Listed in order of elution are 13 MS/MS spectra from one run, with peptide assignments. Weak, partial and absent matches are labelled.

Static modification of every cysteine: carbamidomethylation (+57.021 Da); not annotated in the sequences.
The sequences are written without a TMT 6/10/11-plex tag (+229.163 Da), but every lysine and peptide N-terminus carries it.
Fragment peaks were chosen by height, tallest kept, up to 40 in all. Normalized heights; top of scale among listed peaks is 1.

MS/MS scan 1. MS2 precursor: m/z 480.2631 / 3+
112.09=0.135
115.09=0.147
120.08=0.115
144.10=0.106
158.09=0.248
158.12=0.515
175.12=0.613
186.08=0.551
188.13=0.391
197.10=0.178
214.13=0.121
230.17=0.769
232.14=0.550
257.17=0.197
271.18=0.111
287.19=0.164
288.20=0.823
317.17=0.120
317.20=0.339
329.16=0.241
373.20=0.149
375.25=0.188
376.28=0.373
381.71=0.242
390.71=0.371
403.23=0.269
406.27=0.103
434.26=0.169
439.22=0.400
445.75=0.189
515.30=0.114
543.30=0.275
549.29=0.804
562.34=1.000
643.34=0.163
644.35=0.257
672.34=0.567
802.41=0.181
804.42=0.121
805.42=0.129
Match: GFDGRN[Deamidated]GEK, almost certain
Monoisotopic mass: 1437.7618 Da | Intensity explained: 39% | Species: Mus musculus
Ions assigned:
112.09 → immonium R-NH3
120.08 → immonium F
230.17 → whole tag
287.19 → b1
329.16 → internal-DGR
373.20 → b5-NH3++
376.28 → y1
381.71 → b5++
406.27 → a2
434.26 → b2
439.22 → b6++
445.75 → y6++
549.29 → b3
562.34 → y3

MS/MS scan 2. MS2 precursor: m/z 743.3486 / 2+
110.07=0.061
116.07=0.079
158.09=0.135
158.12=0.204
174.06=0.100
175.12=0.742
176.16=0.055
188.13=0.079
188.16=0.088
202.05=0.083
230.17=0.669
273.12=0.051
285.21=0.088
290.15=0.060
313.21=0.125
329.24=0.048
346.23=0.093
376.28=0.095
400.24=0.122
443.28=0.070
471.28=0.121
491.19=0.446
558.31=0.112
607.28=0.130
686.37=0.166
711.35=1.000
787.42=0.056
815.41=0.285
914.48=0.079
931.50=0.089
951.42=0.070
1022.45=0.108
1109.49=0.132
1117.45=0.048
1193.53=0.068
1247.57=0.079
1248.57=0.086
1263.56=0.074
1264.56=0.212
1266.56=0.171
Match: M[Oxidation]SASQEVW[Dioxidation]DR, highly likely
Monoisotopic mass: 1484.6768 Da | Intensity explained: 70% | Species: Mus musculus
Ions assigned:
158.09 → y1-NH3
175.12 → y1
230.17 → whole tag
273.12 → y2-NH3
290.15 → y2
400.24 → b2-CH4SO
471.28 → b3-CH4SO
491.19 → y3-NH3
558.31 → b4-CH4SO
607.28 → y4
686.37 → b5-CH4SO
711.35 → precursor-CH4SO++
815.41 → b6-CH4SO
914.48 → b7-CH4SO
951.42 → y7
1022.45 → y8
1109.49 → y9
1247.57 → b9-CH4SO
1248.57 → b9-CH4SO M+1

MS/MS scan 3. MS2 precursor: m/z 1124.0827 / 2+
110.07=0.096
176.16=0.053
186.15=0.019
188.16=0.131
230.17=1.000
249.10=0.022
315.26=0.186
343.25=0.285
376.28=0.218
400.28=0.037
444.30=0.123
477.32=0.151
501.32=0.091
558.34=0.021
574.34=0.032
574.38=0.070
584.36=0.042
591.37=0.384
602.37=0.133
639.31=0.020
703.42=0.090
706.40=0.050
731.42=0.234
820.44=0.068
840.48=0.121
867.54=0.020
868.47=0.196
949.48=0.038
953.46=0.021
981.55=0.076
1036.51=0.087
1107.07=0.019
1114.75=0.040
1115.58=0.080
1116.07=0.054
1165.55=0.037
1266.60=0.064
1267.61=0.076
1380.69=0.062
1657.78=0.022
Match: ITGTEHLTESENDNTK, almost certain
Monoisotopic mass: 2246.1432 Da | Intensity explained: 88% | Species: Mus musculus
Ions assigned:
110.07 → immonium H
230.17 → whole tag
315.26 → a1
343.25 → b1
376.28 → y1
444.30 → b2
477.32 → y2
501.32 → b3
574.34 → y3-NH3
574.38 → a4
584.36 → b4-H2O
591.37 → y3
602.37 → b4
703.42 → a5
706.40 → y4
731.42 → b5
820.44 → y5
840.48 → a6
868.47 → b6
949.48 → y6
981.55 → b7
1036.51 → y7
1115.58 → precursor-NH3++
1165.55 → y8
1266.60 → y9
1267.61 → y9 M+1

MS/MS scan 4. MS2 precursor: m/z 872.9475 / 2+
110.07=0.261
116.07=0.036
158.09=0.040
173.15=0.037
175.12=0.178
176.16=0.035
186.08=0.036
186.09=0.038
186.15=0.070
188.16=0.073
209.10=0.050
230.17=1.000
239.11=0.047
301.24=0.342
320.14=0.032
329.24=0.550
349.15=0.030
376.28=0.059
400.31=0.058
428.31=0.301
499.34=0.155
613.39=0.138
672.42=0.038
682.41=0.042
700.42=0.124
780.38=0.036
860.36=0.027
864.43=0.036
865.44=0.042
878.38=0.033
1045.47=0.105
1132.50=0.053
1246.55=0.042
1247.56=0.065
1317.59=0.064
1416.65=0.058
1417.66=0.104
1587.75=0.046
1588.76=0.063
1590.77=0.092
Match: VVANSPANAD[Dehydrated]YQER, less likely
Ions assigned:
158.09 → y1-NH3
175.12 → y1
186.09 → internal-AN
230.17 → whole tag
301.24 → a1
329.24 → b1
400.31 → a2
428.31 → b2
499.34 → b3
613.39 → b4
672.42 → a5
682.41 → b5-H2O
700.42 → b5
860.36 → y7-NH3
864.43 → precursor-NH3++
1045.47 → y9
1132.50 → y10
1246.55 → y11
1317.59 → y12
1416.65 → y13

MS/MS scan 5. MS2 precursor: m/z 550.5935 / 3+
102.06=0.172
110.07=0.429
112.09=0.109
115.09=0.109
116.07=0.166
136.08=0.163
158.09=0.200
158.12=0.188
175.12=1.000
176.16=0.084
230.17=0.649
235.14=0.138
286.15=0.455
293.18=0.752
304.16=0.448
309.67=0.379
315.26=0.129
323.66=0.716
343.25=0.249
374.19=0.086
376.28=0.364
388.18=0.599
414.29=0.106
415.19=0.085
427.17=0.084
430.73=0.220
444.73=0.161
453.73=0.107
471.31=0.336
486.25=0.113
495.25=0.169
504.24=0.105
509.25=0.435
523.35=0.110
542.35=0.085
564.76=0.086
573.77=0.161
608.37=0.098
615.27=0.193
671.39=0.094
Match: unassigned

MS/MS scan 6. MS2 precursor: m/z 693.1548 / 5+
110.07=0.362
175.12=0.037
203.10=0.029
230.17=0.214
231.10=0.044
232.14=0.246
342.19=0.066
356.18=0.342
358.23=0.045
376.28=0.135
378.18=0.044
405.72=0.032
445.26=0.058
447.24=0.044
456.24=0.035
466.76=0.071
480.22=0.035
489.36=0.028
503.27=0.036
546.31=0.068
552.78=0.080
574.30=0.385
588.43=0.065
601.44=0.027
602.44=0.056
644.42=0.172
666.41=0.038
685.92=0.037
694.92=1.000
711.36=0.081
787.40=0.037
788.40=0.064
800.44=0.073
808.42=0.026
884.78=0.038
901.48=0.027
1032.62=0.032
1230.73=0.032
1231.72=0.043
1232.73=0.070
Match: ASGEHVTE[Methyl]EEIESLMKDGDKNNDGR, less likely; ASGEHVTEEEIE[Methyl]SLMKDGDKNNDGR, less likely; ASGEHVTEE[Methyl]EIESLMKDGDKNNDGR, less likely; ASGEHVTEEE[Methyl]IESLMKDGDKNNDGR, less likely
The peaks do not settle the modification site.
Ions assigned (top candidate):
110.07 → immonium H
175.12 → y1
230.17 → whole tag
232.14 → y2
356.18 → b5++
405.72 → b6++
445.26 → b3
447.24 → b7-H2O++
456.24 → b7++
466.76 → y6++
546.31 → a4
552.78 → y8++
574.30 → b4
711.36 → b5
884.78 → y19+++

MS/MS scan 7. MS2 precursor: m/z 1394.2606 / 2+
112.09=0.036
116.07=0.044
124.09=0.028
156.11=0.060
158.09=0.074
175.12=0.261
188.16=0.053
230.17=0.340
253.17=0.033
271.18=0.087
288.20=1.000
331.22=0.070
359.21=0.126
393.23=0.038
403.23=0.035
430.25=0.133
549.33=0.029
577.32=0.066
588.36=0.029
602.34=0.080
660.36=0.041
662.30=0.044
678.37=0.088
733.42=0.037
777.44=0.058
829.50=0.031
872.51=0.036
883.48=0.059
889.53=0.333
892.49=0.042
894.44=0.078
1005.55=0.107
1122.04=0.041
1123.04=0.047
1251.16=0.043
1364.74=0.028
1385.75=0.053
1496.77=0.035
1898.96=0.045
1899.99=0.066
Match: none found

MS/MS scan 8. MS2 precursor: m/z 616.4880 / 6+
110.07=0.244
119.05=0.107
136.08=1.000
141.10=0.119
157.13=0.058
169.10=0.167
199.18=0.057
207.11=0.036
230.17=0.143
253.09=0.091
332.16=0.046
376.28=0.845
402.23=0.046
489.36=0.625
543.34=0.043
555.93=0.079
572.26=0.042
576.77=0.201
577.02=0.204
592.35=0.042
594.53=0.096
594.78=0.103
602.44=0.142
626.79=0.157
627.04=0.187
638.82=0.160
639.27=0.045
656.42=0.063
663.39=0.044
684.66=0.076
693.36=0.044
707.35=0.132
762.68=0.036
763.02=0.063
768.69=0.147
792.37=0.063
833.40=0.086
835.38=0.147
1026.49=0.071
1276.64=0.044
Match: QFRDEELEHHDTGLDHDAELAPAYALLK selected as M+2, highly likely
Monoisotopic mass: 3690.8684 Da | Intensity explained: 73% | Species: Mus musculus
Ions assigned:
110.07 → immonium H
136.08 → immonium Y
141.10 → internal-AP-CO
169.10 → internal-AP
230.17 → whole tag
253.09 → internal-HD
332.16 → internal-PAY
376.28 → y1
489.36 → y2
555.93 → b11+++
602.44 → y3
638.82 → b8++
684.66 → b15+++
707.35 → b9++
768.69 → b17+++
792.37 → b18+++
833.40 → b11++
835.38 → b19+++
1026.49 → b15++
1276.64 → b8

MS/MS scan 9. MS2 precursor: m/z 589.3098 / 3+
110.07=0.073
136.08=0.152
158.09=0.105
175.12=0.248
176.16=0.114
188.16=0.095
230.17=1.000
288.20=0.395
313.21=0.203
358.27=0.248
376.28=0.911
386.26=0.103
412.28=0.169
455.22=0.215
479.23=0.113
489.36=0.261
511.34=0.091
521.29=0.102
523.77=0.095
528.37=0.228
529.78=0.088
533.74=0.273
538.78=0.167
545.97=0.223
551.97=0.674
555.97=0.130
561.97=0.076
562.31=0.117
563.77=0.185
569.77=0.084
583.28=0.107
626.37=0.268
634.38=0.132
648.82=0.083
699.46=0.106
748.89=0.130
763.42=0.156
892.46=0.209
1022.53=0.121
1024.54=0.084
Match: M[Oxidation]VVDSAYEVIK with a calcium ion in place of two protons (+37.947 Da); the site is not settled, less likely
Ions assigned:
136.08 → immonium Y
230.17 → whole tag
358.27 → y1-H2O
376.28 → y1
412.28 → b2-CH4SO
489.36 → y2
511.34 → b3-CH4SO
529.78 → y7-H2O++
538.78 → y7++
626.37 → b4-CH4SO

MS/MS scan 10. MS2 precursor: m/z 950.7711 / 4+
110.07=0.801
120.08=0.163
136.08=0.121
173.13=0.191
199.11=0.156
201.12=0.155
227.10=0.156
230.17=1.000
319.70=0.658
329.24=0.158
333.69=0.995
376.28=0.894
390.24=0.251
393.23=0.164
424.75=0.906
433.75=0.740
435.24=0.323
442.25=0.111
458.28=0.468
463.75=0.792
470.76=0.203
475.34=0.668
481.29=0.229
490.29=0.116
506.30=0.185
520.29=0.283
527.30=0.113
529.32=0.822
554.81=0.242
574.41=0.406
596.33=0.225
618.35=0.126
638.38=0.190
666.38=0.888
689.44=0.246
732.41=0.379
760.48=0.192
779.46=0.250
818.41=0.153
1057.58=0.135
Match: VEAHISLETPEEGTSVKPVESPTYADVVK selected as M+1, highly likely
Monoisotopic mass: 3798.0547 Da | Intensity explained: 75% | Species: Mus musculus
Ions assigned:
110.07 → immonium H
136.08 → immonium Y
173.13 → internal-IS-CO
199.11 → internal-TP
201.12 → internal-IS
227.10 → internal-PE
230.17 → whole tag
329.24 → b1
333.69 → b4++
376.28 → y1
390.24 → b5++
424.75 → b6-H2O++
433.75 → b6++
458.28 → b2
475.34 → y2
481.29 → b7-H2O++
490.29 → b7++
529.32 → b3
554.81 → b8++
574.41 → y3
596.33 → b9-H2O++
638.38 → a4
666.38 → b4
689.44 → y4
760.48 → y5
779.46 → b5

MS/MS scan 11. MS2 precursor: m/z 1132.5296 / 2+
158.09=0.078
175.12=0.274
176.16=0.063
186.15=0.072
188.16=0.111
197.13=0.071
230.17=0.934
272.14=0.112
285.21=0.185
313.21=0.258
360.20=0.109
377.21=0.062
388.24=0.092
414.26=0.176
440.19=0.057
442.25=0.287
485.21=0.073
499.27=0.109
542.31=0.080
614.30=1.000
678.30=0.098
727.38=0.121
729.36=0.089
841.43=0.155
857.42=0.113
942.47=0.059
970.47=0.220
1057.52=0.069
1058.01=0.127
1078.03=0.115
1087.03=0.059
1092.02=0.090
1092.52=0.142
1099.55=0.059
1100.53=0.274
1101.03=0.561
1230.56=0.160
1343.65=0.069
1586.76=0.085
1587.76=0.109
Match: unidentified

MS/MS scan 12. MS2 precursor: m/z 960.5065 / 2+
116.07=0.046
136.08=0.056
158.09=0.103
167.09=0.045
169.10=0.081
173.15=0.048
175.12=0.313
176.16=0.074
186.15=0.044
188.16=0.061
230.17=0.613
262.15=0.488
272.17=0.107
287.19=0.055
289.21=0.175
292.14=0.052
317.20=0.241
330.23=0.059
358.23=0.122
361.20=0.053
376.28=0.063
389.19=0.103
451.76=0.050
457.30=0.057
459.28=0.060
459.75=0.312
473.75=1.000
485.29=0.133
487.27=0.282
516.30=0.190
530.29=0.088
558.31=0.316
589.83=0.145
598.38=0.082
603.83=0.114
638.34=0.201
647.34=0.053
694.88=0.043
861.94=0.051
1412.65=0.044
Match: SPAISW[Trp->Kynurenin]VNNLEVDSR, less likely
Ions assigned:
158.09 → y1-NH3
175.12 → y1
230.17 → whole tag
262.15 → y2
289.21 → a1
317.20 → b1
457.30 → a3
485.29 → b3
598.38 → b4

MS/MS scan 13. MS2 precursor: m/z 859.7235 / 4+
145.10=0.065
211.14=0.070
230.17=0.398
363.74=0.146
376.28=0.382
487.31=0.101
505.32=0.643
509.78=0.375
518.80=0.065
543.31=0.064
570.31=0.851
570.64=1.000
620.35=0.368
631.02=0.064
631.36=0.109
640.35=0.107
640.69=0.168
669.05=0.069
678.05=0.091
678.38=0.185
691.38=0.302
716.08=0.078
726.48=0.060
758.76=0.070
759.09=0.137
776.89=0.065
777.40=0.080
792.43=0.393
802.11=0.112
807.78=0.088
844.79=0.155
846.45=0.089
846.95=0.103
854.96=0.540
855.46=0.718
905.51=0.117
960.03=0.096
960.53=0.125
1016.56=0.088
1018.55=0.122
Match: SSRPVFDW[Dioxidation]KDPLILEEQLTADEK, highly likely
Monoisotopic mass: 3434.8542 Da | Intensity explained: 87% | Species: Mus musculus
Ions assigned:
211.14 → internal-PL
230.17 → whole tag
376.28 → y1
487.31 → y2-H2O
505.32 → y2
509.78 → b7++
543.31 → b3-NH3
570.31 → b10+++
570.64 → b10+++ M+1
620.35 → y3
640.35 → b12+++
640.69 → b12+++ M+1
678.05 → b13+++
678.38 → b13+++ M+1
691.38 → y4
758.76 → b15+++
759.09 → b15+++ M+1
792.43 → y5
846.45 → b10-NH3++
846.95 → b10-NH3++ M+1
854.96 → b10++
855.46 → precursor-NH3++++
905.51 → y6
960.03 → b12++
960.53 → b12++ M+1
1016.56 → b13++
1018.55 → b7

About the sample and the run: Source organism: Mus musculus. Digestion protease: trypsin. Mass spectrometer Q Exactive, fragmentation HCD.